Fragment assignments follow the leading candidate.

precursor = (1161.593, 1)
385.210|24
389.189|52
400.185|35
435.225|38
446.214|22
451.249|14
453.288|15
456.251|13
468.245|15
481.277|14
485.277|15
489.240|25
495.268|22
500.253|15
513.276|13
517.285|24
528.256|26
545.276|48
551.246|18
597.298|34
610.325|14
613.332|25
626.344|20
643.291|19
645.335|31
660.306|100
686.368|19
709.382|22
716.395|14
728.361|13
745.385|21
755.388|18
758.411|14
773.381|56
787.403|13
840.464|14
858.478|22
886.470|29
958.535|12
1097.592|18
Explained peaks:
716.395 y7
389.189 b3 +M(ox)LQ
446.214 b4 +G
545.276 b5 +V
660.306 b6 +D
773.381 b7 +L
886.470 b8 +L
481.277 b5-CH4SO
528.256 b5-NH3
643.291 b6-NH3
709.382 b7-CH4SO
755.388 b7-H2O
517.285 a5
745.385 a7
858.478 a8
1097.592 prec-CH4SO
385.210 internal-GVDL
400.185 internal-QGVD
Best hit: M(ox)LQGVDLLADA
P(correct): 99%
Modifications: oxidation on M1
Elemental formula: C49H84N12O18S
Explained intensity: 58%
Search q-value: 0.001
Protein: 60 kDa heat shock protein, mitochondrial (HSPD1, P10809)
Location: 40-50
Taxon: Homo sapiens
Stretches of unproven order: M1-Q3, A9-A11

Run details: The sample was prepared from Homo sapiens. The study asks how interferon-alpha changes the HLA class I peptide repertoire presented by pancreatic beta cells, relevant to type 1 diabetes. This dataset holds the validation arm: HLA-I-bound peptides eluted from untreated primary human islet preparations from two non-diabetic donors, each injected twice. The sample: material: pancreatic islets; clinical group: non-diabetic donor; treatment: none (untreated); extract: HLA class I-bound peptides (W6/32 immunoprecipitation). Note that the peptides were measured with no protease digestion. The spectra were recorded on timsTOF SCP.